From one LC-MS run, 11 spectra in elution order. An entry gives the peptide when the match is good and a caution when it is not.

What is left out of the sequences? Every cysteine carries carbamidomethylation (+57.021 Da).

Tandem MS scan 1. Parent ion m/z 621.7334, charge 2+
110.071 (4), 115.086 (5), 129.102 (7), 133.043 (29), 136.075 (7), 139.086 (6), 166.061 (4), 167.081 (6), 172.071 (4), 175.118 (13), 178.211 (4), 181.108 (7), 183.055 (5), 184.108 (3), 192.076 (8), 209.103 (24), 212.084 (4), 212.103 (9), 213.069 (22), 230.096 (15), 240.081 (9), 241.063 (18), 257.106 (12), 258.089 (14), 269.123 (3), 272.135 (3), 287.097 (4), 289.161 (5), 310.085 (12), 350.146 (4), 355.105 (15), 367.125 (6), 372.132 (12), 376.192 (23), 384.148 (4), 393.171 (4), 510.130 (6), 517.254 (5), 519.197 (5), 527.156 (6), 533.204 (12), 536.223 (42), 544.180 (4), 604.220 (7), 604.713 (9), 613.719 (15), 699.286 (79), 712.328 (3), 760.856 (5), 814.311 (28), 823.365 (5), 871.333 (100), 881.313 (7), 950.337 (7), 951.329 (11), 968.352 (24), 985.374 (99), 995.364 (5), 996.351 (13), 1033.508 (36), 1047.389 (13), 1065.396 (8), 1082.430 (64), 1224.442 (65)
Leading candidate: CPNGDYCSNR (prob. 0.99)
Monoisotopic mass: 1241.4554 Da; Matched intensity: 64%; Bonds covered: 9 of 9; Residues whose order the peaks leave open: none
Marked peaks:
- 133.043: a1
- 136.075: imm Y
- 172.071: internal NG
- 175.118: y1
- 184.108: internal PN-CO
- 212.103: internal PN
- 230.096: a2
- 240.081: b2-H2O
- 258.089: b2
- 269.123: internal PNG
- 272.135: y2-NH3
- 287.097: internal NGD
- 289.161: y2
- 350.146: y5++
- 355.105: b3-NH3
- 372.132: b3
- 376.192: y3
- 384.148: internal PNGD
- 519.197: y4-NH3
- 527.156: b5-NH3
- 533.204: y9-NH3++
- 536.223: y4
- 544.180: b5
- 699.286: y5
- 814.311: y6
- 871.333: y7
- 968.352: y8-NH3
- 985.374: y8
- 1065.396: y9-NH3
- 1082.430: y9

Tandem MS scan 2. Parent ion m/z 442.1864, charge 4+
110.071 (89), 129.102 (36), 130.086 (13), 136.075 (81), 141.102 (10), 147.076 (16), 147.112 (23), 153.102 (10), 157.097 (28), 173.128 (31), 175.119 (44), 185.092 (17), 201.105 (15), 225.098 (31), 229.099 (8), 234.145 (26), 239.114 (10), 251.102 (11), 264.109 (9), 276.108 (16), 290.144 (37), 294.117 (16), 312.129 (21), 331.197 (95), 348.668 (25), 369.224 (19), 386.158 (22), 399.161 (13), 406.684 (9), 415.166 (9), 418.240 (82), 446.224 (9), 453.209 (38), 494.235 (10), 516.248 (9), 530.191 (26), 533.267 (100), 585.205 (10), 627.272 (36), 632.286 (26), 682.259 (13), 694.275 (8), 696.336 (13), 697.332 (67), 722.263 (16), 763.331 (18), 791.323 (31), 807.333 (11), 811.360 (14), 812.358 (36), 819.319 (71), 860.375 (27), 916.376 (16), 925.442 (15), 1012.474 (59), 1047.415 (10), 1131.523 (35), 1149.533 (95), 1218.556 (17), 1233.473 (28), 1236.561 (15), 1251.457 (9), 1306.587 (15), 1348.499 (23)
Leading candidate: SPASCHEHPMADDPSK (prob. 0.99)
Monoisotopic mass: 1764.7196 Da; Matched intensity: 27%; Bonds covered: 8 of 15; Residues whose order the peaks leave open: S1-P2, A3-H8, A11-D12
Marked peaks:
- 110.071: imm H
- 129.102: y1-H2O
- 130.086: y1-NH3
- 147.112: y1
- 157.097: a2
- 185.092: b2
- 234.145: y2
- 331.197: y3
- 415.166: internal PMAD
- 446.224: y4
- 530.191: internal PMADD
- 632.286: y6
- 682.259: internal PASCHE
- 763.331: y7
- 791.323: y14++
- 860.375: y8
Probably mixed in: SSHSLDYDKDR, 3+, precursor 441.54. Ions: y1 175.119, y2 290.144, b3 312.129, b4 399.161, y3 418.240, y4 533.267, b6 627.272, y6 811.360

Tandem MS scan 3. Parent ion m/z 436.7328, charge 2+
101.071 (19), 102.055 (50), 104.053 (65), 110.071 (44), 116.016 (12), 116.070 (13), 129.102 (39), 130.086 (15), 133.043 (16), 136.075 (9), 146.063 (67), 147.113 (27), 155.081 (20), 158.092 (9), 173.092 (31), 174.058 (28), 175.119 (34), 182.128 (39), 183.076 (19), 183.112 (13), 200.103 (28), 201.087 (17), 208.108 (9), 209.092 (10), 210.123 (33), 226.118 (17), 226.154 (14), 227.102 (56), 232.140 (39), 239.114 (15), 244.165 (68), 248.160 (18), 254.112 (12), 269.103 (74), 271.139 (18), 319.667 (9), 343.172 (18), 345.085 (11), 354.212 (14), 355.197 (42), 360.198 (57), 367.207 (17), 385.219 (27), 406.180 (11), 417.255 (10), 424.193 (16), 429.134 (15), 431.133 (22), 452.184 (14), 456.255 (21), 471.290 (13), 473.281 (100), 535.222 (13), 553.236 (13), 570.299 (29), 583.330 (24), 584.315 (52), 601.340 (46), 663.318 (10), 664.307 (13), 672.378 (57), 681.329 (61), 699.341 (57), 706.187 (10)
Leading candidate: EAAQLQGR (prob. 0.99)
Monoisotopic mass: 871.4512 Da; Matched intensity: 33%; Bonds covered: 6 of 7; Residues whose order the peaks leave open: E1-A2
Marked peaks:
- 101.071: imm Q
- 102.055: a1
- 158.092: y1-NH3
- 173.092: a2
- 175.119: y1
- 183.076: b2-H2O
- 201.087: b2
- 232.140: y2
- 254.112: b3-H2O
- 271.139: internal AAQ
- 343.172: y3-NH3
- 360.198: y3
- 456.255: y4-NH3
- 473.281: y4
- 584.315: y5-NH3
- 601.340: y5
- 672.378: y6

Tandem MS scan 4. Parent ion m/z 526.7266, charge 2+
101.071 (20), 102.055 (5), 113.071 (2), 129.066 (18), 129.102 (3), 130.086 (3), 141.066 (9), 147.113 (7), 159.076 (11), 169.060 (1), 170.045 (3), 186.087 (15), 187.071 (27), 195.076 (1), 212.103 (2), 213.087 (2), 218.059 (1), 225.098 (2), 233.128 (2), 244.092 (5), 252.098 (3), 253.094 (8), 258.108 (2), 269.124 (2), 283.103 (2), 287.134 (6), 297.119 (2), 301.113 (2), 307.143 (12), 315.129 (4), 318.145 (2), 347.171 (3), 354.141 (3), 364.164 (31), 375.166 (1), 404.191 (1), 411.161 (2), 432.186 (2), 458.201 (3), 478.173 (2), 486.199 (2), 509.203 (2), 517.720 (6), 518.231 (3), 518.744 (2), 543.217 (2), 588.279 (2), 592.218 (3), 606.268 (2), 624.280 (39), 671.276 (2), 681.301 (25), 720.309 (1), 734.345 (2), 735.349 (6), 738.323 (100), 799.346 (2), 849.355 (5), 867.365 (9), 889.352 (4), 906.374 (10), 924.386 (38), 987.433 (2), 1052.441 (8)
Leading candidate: GAGEGGPYGCK (prob. 0.99)
Monoisotopic mass: 1051.4393 Da; Matched intensity: 84%; Bonds covered: 8 of 10; Residues whose order the peaks leave open: G1-A2, P7-Y8
Marked peaks:
- 101.071: a2
- 102.055: imm E
- 129.066: b2
- 129.102: y1-H2O
- 130.086: y1-NH3
- 147.113: y1
- 159.076: internal GE-CO
- 169.060: internal GE-H2O
- 186.087: b3
- 187.071: internal GE
- 212.103: internal GGP
- 218.059: internal GC
- 244.092: internal GEG
- 258.108: internal AGE
- 287.134: a4
- 297.119: b4-H2O
- 301.113: internal GEGG
- 307.143: y2
- 315.129: b4
- 318.145: internal GPY
- 354.141: b5-H2O
- 364.164: y3
- 375.166: internal GGPY
- 411.161: b6-H2O
- 478.173: internal PYGC
- 517.720: precursor-H2O++
- 624.280: y5
- 671.276: b8-H2O
- 681.301: y6
- 738.323: y7
- 849.355: y8-H2O
- 867.365: y8
- 906.374: y9-H2O
- 924.386: y9
- 1052.441: precursor

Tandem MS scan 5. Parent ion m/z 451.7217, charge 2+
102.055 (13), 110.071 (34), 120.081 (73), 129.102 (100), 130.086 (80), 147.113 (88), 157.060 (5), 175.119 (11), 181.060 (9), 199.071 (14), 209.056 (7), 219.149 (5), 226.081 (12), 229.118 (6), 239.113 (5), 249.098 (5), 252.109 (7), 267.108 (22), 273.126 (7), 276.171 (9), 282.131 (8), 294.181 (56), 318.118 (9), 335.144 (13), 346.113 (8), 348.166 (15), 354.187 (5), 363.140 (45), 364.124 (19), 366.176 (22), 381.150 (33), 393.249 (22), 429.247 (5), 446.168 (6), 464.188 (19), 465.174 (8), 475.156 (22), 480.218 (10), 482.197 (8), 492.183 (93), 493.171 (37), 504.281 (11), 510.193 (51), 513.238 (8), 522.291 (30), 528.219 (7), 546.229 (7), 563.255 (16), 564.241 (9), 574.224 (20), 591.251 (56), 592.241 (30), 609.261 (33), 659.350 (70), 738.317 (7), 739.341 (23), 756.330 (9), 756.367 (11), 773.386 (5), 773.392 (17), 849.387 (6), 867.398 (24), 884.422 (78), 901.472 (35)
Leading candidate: ENHEVFK (prob. 0.99)
Monoisotopic mass: 901.4294 Da; Matched intensity: 74%; Bonds covered: 6 of 6; Residues whose order the peaks leave open: none
Marked peaks:
- 102.055: a1
- 110.071: imm H
- 120.081: imm F
- 129.102: y1-H2O
- 130.086: y1-NH3
- 147.113: y1
- 226.081: b2-H2O
- 229.118: internal EV
- 239.113: internal HE-CO
- 249.098: internal HE-H2O
- 252.109: internal NH
- 267.108: internal HE
- 276.171: y2-H2O
- 294.181: y2
- 348.166: internal HEV-H2O
- 363.140: b3-H2O
- 364.124: b3-NH3
- 366.176: internal HEV
- 381.150: b3
- 393.249: y3
- 480.218: internal NHEV
- 482.197: a4
- 492.183: b4-H2O
- 493.171: b4-NH3
- 504.281: y4-H2O
- 510.193: b4
- 522.291: y4
- 591.251: b5-H2O
- 592.241: b5-NH3
- 609.261: b5
- 659.350: y5
- 738.317: b6-H2O
- 756.330: b6
- 756.367: y6-NH3
- 773.392: y6

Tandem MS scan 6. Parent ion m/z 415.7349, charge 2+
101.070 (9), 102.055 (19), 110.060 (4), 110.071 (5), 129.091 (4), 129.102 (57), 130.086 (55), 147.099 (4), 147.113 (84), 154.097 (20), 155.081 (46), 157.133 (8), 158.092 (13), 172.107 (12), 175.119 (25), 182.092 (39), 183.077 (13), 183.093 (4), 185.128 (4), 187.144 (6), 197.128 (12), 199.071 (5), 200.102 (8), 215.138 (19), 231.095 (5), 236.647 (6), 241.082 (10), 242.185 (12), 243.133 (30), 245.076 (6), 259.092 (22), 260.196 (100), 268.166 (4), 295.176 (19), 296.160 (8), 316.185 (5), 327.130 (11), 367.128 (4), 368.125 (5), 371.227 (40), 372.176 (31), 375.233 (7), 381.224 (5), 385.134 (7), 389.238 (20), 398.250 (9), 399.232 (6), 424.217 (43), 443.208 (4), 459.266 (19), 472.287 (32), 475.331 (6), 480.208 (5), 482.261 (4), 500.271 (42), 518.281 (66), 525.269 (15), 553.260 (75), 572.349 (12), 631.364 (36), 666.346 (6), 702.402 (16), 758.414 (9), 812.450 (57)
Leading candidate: QALEEIK (prob. 0.80); QALEELK (prob. 0.20)
I/L variants: identical fragment masses.
Marked peaks (top candidate):
- 101.070: a1
- 102.055: imm E
- 129.102: y1-H2O
- 130.086: y1-NH3
- 147.113: y1
- 157.133: internal AL-CO
- 172.107: a2
- 182.092: b2-H2O
- 183.077: b2-NH3
- 183.093: b2-H2O 13C
- 185.128: internal AL
- 200.102: b2
- 215.138: internal LE-CO
- 231.095: internal EE-CO
- 241.082: internal EE-H2O
- 242.185: y2-H2O
- 243.133: internal LE
- 259.092: internal EE
- 260.196: y2
- 295.176: b3-H2O
- 296.160: b3-NH3
- 316.185: y5++
- 371.227: y3-H2O
- 372.176: internal LEE
- 389.238: y3
- 424.217: b4-H2O
- 500.271: y4-H2O
- 518.281: y4
- 553.260: b5-H2O
- 631.364: y5
- 666.346: b6-H2O
- 702.402: y6

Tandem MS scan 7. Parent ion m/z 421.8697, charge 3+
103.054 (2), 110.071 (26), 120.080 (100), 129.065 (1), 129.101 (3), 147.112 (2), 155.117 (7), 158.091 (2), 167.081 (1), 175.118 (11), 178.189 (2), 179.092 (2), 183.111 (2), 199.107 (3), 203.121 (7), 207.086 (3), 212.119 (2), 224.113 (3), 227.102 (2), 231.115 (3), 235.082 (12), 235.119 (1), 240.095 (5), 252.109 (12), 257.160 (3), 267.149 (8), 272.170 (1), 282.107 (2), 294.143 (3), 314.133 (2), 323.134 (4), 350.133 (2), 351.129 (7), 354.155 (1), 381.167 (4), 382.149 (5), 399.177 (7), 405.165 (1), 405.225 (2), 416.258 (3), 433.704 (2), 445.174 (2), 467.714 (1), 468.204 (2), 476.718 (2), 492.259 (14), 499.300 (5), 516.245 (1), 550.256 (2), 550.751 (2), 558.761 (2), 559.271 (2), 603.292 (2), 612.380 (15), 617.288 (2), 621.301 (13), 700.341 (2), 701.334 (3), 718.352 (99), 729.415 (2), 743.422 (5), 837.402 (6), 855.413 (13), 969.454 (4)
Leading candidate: FFNHPESMVR (prob. 0.99)
Monoisotopic mass: 1262.5866 Da; Matched intensity: 75%; Bonds covered: 8 of 9; Residues whose order the peaks leave open: M8-V9
Marked peaks:
- 110.071: imm H
- 120.080: imm F
- 158.091: y1-NH3
- 175.118: y1
- 199.107: internal PE-CO
- 203.121: y3++
- 224.113: internal NH-CO
- 227.102: internal PE
- 231.115: internal MV
- 235.119: internal HP
- 252.109: internal NH
- 257.160: y2-NH3
- 267.149: a2
- 314.133: internal PES
- 399.177: internal FNH
- 405.225: y3
- 445.174: internal PESM
- 476.718: y8-NH3++
- 492.259: y4
- 550.256: y9-NH3++
- 558.761: y9++
- 603.292: y5-H2O
- 621.301: y5
- 700.341: y6-H2O
- 701.334: y6-NH3
- 718.352: y6
- 837.402: y7-H2O
- 855.413: y7
- 969.454: y8

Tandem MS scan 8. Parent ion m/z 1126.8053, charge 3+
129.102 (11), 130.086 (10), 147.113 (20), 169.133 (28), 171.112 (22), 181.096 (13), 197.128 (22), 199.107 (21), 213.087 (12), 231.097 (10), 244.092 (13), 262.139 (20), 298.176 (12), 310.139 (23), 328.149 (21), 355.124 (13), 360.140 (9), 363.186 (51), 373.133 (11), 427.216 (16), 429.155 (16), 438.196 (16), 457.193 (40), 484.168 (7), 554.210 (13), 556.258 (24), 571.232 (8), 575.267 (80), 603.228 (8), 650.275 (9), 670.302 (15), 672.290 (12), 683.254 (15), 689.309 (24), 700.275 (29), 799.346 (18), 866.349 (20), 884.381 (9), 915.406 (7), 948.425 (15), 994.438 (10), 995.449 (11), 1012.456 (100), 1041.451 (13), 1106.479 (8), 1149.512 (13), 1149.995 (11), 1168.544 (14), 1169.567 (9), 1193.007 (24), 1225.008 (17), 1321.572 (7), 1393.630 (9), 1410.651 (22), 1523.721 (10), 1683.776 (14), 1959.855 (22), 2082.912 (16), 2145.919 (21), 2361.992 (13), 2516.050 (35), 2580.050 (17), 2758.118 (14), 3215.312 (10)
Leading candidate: VPTEENEMSSEADM(ox)ECLNQRPPENPDTDK (prob. 0.99)
Monoisotopic mass: 3377.3970 Da; Matched intensity: 83%; Bonds covered: 21 of 28; Residues whose order the peaks leave open: V1-P2, S10-E11, A12-D13, M14-E15, N18-Q19, P22-E23, P25-D26
Marked peaks:
- 129.102: y1-H2O
- 130.086: y1-NH3
- 147.113: y1
- 169.133: a2
- 171.112: internal PT-CO
- 181.096: internal PT-H2O
- 197.128: b2
- 199.107: internal PT
- 213.087: internal PD
- 231.097: y4-NH3++
- 244.092: internal EN
- 262.139: y2
- 298.176: b3
- 310.139: internal PTE-H2O
- 328.149: internal PTE
- 355.124: internal EEN-H2O
- 360.140: internal TEE
- 363.186: y3
- 373.133: internal EEN
- 427.216: b4
- 438.196: internal PPEN
- 457.193: internal PTEE
- 556.258: b5
- 571.232: internal PTEEN
- 575.267: y5
- 650.275: internal PPENPD
- 670.302: b6
- 672.290: y6-NH3
- 689.309: y6
- 700.275: internal PTEENE
- 799.346: b7
- 915.406: y8
- 994.438: y9-H2O
- 995.449: y9-H2O 13C
- 1012.456: y9
- 1168.544: y10
- 1193.007: y21-CH4SO++
- 1225.008: y21++
- 1393.630: y12-NH3
- 1410.651: y12
- 1523.721: y13
- 1683.776: y14
- 1959.855: y16
- 2145.919: y18
- 2361.992: y20
- 2516.050: y22-CH4SO
- 2580.050: y22
- 3215.312: y28-CH4SO

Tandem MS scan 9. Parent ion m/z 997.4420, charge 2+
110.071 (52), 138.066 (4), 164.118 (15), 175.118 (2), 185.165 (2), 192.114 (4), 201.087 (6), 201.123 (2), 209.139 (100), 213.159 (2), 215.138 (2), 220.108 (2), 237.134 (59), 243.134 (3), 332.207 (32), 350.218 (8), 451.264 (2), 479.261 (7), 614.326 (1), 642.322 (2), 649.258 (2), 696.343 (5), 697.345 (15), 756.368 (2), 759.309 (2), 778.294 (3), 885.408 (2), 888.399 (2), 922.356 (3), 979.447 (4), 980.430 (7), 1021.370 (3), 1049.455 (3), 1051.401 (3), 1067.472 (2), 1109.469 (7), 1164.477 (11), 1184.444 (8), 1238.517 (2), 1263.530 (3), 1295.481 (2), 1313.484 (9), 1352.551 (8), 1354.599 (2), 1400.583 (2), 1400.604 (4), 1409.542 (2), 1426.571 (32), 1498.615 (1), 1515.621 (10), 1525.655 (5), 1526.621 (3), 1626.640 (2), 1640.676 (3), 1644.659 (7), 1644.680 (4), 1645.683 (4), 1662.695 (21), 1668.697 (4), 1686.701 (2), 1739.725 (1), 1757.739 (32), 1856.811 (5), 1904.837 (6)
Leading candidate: HVLEYNEERDDFDLEA (prob. 0.99)
Monoisotopic mass: 1992.8701 Da; Matched intensity: 71%; Bonds covered: 12 of 15; Residues whose order the peaks leave open: R9-D11, F12-D13
Marked peaks:
- 110.071: imm H
- 185.165: internal VL-CO
- 201.087: y2-H2O
- 209.139: a2
- 213.159: internal VL
- 215.138: internal LE-CO
- 237.134: b2
- 243.134: internal LE
- 332.207: b3-H2O
- 350.218: b3
- 451.264: a4
- 479.261: b4
- 614.326: a5
- 642.322: b5
- 756.368: b6
- 885.408: b7
- 888.399: b14++
- 980.430: y8
- 1109.469: y9
- 1238.517: y10
- 1352.551: y11
- 1400.604: b11
- 1515.621: y12
- 1626.640: y13-H2O
- 1644.659: y13
- 1644.680: b13-H2O
- 1645.683: b13-NH3
- 1662.695: b13
- 1739.725: y14-H2O
- 1757.739: y14
- 1856.811: y15
- 1904.837: b15

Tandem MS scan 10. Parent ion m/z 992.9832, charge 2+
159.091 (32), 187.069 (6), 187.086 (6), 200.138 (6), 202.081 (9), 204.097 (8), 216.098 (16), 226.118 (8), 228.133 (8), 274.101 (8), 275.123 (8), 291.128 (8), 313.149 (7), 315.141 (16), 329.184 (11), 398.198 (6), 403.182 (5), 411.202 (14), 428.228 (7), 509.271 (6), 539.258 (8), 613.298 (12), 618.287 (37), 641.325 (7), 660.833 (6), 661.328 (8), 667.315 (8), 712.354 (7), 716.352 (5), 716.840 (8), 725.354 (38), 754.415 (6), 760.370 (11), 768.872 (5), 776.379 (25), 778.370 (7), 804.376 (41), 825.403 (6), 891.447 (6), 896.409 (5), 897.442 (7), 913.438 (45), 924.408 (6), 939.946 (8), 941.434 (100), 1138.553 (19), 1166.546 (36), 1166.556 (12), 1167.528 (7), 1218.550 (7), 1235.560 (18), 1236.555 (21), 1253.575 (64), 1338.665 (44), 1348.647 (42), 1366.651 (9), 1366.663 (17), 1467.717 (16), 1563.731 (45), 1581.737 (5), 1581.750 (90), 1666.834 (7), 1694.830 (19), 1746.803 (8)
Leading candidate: (pyro)-QLWQQHHPQSITNLSNA (prob. 0.99)
Monoisotopic mass: 1983.9551 Da; Matched intensity: 83%; Bonds covered: 12 of 16; Residues whose order the peaks leave open: Q1-W3, P8-Q9, N16-A17
Marked peaks:
- 159.091: imm W
- 187.069: y2-NH3
- 200.138: internal NL-CO
- 202.081: internal SN
- 204.097: y2
- 216.098: internal QS
- 226.118: internal PQ
- 228.133: internal NL
- 274.101: y3-NH3
- 275.123: internal HH
- 291.128: y3
- 313.149: internal PQS
- 403.182: internal QHH
- 411.202: b3
- 428.228: internal LWQ
- 539.258: b4
- 618.287: b10-H2O++
- 641.325: internal PQSITN
- 667.315: b5
- 725.354: b12-H2O++
- 776.379: a6
- 804.376: b6
- 891.447: b15++
- 913.438: a7
- 924.408: b7-NH3
- 939.946: b16-NH3++
- 941.434: b7
- 1138.553: a9
- 1166.546: b9
- 1235.560: b10-H2O
- 1236.555: b10-NH3
- 1253.575: b10
- 1338.665: a11
- 1348.647: b11-H2O
- 1366.663: b11
- 1467.717: b12
- 1563.731: b13-H2O
- 1581.750: b13
- 1666.834: a14
- 1694.830: b14

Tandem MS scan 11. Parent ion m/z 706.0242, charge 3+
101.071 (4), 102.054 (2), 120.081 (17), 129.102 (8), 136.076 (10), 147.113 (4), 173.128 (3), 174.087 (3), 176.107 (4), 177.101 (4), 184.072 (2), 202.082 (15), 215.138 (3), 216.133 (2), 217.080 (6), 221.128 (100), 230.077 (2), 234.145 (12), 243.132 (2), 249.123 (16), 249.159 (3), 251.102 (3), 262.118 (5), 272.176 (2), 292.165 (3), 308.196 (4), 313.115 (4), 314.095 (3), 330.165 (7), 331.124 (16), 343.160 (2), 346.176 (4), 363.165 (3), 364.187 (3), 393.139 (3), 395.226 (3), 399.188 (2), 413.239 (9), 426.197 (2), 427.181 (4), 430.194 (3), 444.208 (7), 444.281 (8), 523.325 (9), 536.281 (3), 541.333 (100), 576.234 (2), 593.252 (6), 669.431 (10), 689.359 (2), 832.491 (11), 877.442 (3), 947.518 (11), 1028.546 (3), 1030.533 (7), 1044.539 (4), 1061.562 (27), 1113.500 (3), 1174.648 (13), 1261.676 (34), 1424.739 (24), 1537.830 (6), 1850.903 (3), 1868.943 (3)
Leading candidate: TFNSELYSLNDYKPPISK (prob. 0.99)
Monoisotopic mass: 2115.0524 Da; Matched intensity: 88%; Bonds covered: 14 of 17; Residues whose order the peaks leave open: T1-F2, S4-E5, P15-I16
Marked peaks:
- 102.054: imm E
- 120.081: imm F
- 129.102: y1-H2O
- 136.076: imm Y
- 147.113: y1
- 174.087: internal NS-CO
- 184.072: internal NS-H2O
- 202.082: internal NS
- 215.138: internal EL-CO
- 216.133: y2-H2O
- 217.080: internal SE
- 221.128: a2
- 230.077: internal ND
- 234.145: y2
- 243.132: internal EL
- 249.123: b2
- 251.102: internal YS
- 262.118: internal FN
- 292.165: internal YK
- 308.196: internal PPI
- 313.115: internal NSE-H2O
- 330.165: internal SEL
- 331.124: internal NSE
- 343.160: internal LND
- 346.176: internal LYS-H2O
- 363.165: b3
- 364.187: internal LYS
- 393.139: internal NDY
- 395.226: internal PPIS
- 430.194: internal SLND
- 444.208: internal NSEL
- 444.281: y4
- 523.325: y5-H2O
- 541.333: y5
- 669.431: y6
- 832.491: y7
- 947.518: y8
- 1044.539: y9-NH3
- 1061.562: y9
- 1174.648: y10
- 1261.676: y11
- 1424.739: y12
- 1537.830: y13
- 1850.903: y16-NH3

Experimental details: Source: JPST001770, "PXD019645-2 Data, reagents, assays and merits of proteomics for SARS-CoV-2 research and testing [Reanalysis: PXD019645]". Cleavage enzyme: trypsin. Note that the instrument was Orbitrap Fusion Lumos.